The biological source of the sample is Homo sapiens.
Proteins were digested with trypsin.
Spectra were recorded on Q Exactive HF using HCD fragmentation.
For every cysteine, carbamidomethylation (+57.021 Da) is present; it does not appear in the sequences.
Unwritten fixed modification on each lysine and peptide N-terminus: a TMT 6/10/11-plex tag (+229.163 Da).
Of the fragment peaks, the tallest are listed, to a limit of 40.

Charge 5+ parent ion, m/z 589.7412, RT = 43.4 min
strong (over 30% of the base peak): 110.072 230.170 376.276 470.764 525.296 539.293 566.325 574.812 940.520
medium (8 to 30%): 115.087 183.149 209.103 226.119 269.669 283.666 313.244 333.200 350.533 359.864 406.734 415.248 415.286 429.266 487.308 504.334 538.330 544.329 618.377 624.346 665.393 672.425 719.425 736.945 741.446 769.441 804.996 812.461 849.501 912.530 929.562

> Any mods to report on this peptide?
Negative.

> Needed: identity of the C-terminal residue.
Residue: lysine (K).

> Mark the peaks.
y1 = 376.276 | y2 = 504.334 | y3 = 618.377 | y4 = 719.425 | y6 = 929.562 | y8 2+ = 672.425 | y9 2+ = 736.945 | y11 2+ = 849.501 | b2 = 429.266 | b3 = 566.325 | b3 2+ = 283.666 | b4 = 665.393 | b4 2+ = 333.200 | b5 = 812.461 | b5 2+ = 406.734 | b6 = 940.520 | b6 2+ = 470.764 | b7 2+ = 539.293 | b7 3+ = 359.864 | b8 2+ = 574.812 | b9 2+ = 624.346 | y2-NH3 = 487.308 | y6-NH3 = 912.530 | a3 = 538.330 | int(HA) = 209.103 | int(PQ) = 226.119 | int(GK) = 415.286 | int(EGK) = 544.329 | int(PQEGK) = 769.441 | imm H = 110.072 | whole tag = 230.170

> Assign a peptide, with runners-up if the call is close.
AQHVFQHAVPQEGKPITNQK
Confidence: 99%

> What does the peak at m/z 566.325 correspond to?
The m/z 566.325 peak is b3, meaning the first 3 residues (AQH), charge 1+.

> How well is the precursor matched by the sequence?
Theoretical m/z = 589.7403, thus error = +1.5 ppm.